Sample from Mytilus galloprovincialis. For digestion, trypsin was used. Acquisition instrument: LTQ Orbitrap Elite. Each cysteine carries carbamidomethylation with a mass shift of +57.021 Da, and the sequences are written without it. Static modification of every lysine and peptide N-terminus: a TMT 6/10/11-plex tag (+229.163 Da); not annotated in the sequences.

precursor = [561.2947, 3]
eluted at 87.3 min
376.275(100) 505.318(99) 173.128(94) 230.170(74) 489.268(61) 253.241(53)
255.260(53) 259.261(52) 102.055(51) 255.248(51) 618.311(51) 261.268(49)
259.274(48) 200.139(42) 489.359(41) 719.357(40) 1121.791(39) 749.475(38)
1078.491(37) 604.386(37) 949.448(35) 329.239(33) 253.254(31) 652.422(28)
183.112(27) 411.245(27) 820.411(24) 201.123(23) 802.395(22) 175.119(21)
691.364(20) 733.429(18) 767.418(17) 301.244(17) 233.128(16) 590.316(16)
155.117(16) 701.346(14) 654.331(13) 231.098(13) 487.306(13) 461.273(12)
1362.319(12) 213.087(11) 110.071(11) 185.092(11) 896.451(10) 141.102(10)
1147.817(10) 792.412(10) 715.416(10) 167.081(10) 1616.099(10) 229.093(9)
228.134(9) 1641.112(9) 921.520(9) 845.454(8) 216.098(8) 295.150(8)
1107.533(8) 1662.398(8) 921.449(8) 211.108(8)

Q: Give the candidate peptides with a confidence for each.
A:
1. VCETTEEVEK 99%

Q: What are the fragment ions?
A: {"376.275": "y1 +K", "505.318": "y2 +E", "604.386": "y3 +V", "733.429": "y4 +E", "329.239": "b1 +V", "489.268": "b2 +C", "618.311": "b3 +E", "719.357": "b4 +T", "820.411": "b5 +T", "949.448": "b6 +E", "1078.491": "b7 +E", "487.306": "y2-H2O", "715.416": "y4-H2O", "701.346": "b4-H2O", "802.395": "b5-H2O", "301.244": "a1", "461.273": "a2", "590.316": "a3", "691.364": "a4", "792.412": "a5", "921.449": "a6", "102.055": "imm E", "230.170": "whole tag"}

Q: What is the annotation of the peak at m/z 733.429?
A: m/z 733.429: y4, the last 4 residues (EVEK), charge 1+.

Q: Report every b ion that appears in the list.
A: b1, b2, b3, b4, b5, b6 and b7.